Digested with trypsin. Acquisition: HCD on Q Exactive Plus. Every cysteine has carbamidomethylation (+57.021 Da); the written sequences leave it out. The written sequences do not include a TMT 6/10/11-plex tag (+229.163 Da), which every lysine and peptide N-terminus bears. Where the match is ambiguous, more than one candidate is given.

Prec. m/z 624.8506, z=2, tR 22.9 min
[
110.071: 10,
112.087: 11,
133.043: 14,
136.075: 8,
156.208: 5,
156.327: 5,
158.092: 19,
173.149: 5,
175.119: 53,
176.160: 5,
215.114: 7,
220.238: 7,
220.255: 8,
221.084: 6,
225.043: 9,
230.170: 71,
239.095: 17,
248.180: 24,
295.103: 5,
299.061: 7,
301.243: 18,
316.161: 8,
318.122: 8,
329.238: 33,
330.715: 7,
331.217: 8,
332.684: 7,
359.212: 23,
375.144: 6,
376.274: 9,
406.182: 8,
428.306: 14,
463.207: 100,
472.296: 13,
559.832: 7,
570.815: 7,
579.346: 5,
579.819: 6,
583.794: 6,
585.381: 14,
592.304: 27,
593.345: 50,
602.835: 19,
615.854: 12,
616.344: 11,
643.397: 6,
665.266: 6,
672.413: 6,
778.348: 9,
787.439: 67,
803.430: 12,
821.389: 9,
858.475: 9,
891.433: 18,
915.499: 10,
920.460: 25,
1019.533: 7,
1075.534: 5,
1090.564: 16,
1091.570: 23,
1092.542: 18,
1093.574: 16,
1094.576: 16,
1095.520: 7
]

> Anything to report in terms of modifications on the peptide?
None.

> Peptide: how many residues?
Residues: 9.

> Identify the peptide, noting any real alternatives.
{"VVTNCLTGR": "99%"}

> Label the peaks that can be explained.
230.170 (tag ion) | 175.119 (y1+) | 329.238 (b1+) | 920.460 (y8+) | 158.092 (y1-NH3+) | 301.243 (a1+) | 428.306 (b2+) | 133.043 (C(cam) immonium) | 803.430 (b5+) | 112.087 (R-NH3 immonium) | 821.389 (y7+) | 316.161 (y3-NH3+) | 215.114 (y2-NH3+) | 643.397 (b4+)

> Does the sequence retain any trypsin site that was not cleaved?
None.

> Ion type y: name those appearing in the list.
y1, y7 and y8.

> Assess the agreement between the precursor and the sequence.
With a calculated m/z of 624.8502, the error comes to +0.6 ppm.

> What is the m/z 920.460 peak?
The ion at m/z 920.460 is y8+, corresponding to the last 8 residues (VTNCLTGR), charge 1+.